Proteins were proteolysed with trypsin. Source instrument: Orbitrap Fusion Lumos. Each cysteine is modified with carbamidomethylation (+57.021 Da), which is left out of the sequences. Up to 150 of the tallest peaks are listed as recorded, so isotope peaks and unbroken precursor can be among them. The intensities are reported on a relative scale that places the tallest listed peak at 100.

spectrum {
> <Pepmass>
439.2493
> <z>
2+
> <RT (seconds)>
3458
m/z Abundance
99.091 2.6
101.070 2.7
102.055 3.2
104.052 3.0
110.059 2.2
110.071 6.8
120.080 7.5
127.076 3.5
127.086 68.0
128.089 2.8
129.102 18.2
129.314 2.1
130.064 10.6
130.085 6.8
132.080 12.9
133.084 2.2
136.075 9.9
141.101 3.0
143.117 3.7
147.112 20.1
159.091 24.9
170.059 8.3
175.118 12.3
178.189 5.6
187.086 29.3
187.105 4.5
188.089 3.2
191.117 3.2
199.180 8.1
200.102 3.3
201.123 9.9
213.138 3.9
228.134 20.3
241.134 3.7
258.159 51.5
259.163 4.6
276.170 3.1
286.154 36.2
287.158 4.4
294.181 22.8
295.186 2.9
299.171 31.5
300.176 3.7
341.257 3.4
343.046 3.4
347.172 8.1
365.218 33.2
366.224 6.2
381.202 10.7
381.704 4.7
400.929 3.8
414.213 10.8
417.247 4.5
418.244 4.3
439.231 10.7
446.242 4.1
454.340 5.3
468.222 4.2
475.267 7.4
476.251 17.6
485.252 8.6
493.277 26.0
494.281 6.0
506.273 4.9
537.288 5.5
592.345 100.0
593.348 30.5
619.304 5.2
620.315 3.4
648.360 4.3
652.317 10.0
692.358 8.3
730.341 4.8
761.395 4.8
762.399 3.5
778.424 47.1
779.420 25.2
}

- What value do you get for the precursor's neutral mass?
  The m/z less the proton mass (1.00728), all multiplied by 2, is 876.484 Da.

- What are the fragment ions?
  imm(Q) (101.070); imm(F) (120.080); y1-H2O (129.102); y1-NH3 (130.085); y1 (147.112); imm(W) (159.091); internal-QA (200.102); internal-VQ (228.134); a2 (258.159); a2 M+1 (259.163); y2-H2O (276.170); b2 (286.154); b2 M+1 (287.158); y2 (294.181); y2 M+1 (295.186); internal-VQA (299.171); internal-VQA M+1 (300.176); internal-QAF (347.172); y3 (365.218); y3 M+1 (366.224); y6-NH3^2 (381.202); y6-NH3^2 M+1 (381.704); internal-WVQ (414.213); internal-VQAF (446.242); y4-H2O (475.267); y4-NH3 (476.251); internal-WVQA (485.252); y4 (493.277); y4 M+1 (494.281); y5 (592.345); y5 M+1 (593.348); y6-NH3 (761.395); y6-NH3 M+1 (762.399); y6 (778.424)

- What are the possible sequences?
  {"VWVQAFK": "99%"}

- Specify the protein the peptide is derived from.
  Lysosome-associated membrane glycoprotein 1 (LAMP1, P11279), residues 357 to 363.

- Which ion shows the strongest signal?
  m/z 592.345 is y5: the last 5 residues (VQAFK), charge 1+.

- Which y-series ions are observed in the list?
  y1, y2, y3, y4, y5 and y6.

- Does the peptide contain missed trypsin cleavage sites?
  No.